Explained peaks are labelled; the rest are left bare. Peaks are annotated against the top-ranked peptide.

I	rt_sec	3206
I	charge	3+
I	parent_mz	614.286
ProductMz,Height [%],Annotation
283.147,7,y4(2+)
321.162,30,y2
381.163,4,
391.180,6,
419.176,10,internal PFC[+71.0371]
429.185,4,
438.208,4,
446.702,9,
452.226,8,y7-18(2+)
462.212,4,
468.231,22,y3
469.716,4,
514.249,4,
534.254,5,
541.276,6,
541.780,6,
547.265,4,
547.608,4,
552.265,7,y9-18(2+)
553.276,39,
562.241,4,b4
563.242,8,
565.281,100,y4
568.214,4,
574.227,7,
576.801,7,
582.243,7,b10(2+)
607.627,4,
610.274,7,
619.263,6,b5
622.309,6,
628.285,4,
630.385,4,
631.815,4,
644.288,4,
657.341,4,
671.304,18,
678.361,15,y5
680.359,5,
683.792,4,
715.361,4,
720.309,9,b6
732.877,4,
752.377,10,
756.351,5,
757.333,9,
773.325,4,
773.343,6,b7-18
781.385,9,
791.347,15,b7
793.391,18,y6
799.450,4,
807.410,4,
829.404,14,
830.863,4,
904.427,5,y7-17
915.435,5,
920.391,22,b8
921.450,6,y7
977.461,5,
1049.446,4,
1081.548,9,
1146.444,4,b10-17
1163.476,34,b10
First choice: YNFHGTAEQDLPFC[+71.0371]K, 99%
Monoisotopic mass: 1839.8250 Da; Bond coverage: 10 of 14; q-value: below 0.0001; Precursor neutral mass: 1839.836 Da

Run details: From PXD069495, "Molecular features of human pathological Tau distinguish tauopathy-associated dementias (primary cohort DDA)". Sample origin: Homo sapiens. The sample: material: cerebral cortex; clinical group: Alzheimer disease; extract: sarkosyl-insoluble fraction. The digest was prepared with trypsin. Instrument = timsTOF Pro.